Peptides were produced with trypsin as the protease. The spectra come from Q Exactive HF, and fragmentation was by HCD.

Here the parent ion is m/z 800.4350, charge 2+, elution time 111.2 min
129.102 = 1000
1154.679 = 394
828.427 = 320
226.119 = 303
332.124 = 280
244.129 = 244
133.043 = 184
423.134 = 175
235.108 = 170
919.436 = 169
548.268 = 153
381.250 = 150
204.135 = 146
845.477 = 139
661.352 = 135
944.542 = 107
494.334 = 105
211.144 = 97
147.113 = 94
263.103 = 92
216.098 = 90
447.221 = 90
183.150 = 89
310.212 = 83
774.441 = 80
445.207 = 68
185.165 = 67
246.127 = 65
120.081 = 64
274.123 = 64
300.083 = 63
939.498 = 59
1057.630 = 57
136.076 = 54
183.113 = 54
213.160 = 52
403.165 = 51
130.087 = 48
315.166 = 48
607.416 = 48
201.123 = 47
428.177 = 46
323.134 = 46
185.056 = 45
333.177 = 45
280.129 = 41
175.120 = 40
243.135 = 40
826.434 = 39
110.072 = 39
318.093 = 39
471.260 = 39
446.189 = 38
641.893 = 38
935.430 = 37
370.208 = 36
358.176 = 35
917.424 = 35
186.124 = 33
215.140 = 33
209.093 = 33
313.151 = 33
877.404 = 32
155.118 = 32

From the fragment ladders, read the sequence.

The 2+ precursor at m/z 800.4350 corresponds to a neutral mass of 1598.855 Da.

y series (read from the C-terminus; start 19.018, water plus a proton):
y1 147.113: +128.095 = K
y2 204.135: +57.022 = G
y3 333.177: +129.042 = E
y4 447.221: +114.044 = N
y5 548.268: +101.047 = T
y6 661.352: +113.084 = L/I
y7 774.441: +113.089 = L/I
y8 845.477: +71.036 = A
y9 944.542: +99.065 = V
y10 1057.630: +113.088 = L/I
y11 1154.679: +97.049 = P
From the final y ion to the whole peptide (MH+): 445.18 = residues left unassigned

Series: b; read from: N-terminus; start: a proton (1.007):
b? 318.093: +317.086 = residues left unassigned
b? 446.189: +128.096 = K
b? 826.434: +380.245 = residues left unassigned

Result: {317.086}KPLVALLTNEGK, incomplete where a mass is shown. L is written for L/I.

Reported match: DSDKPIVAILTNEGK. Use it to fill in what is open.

317.086 = DSD (calculated 317.086)
Total: 1598.852 Da calculated, 1598.855 Da from the precursor.

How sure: very strong
Annotation: 147.113 y1 +K, 204.135 y2 +G, 333.177 y3 +E, 447.221 y4 +N, 548.268 y5 +T, 661.352 y6 +L, 774.441 y7 +I, 845.477 y8 +A, 944.542 y9 +V, 1057.630 y10 +I, 1154.679 y11 +P, 641.893 y12^2+ +K, 318.093 b3 +DSD, 446.189 b4 +K, 826.434 b8, 129.102 y1-18, 130.087 y1-17, 186.124 y2-18, 315.166 y3-18, 185.056 b2-18, 300.083 b3-18, 428.177 b4-18, 310.212 internal PIV, 381.250 internal PIVA, 494.334 internal PIVAI, 607.416 internal PIVAIL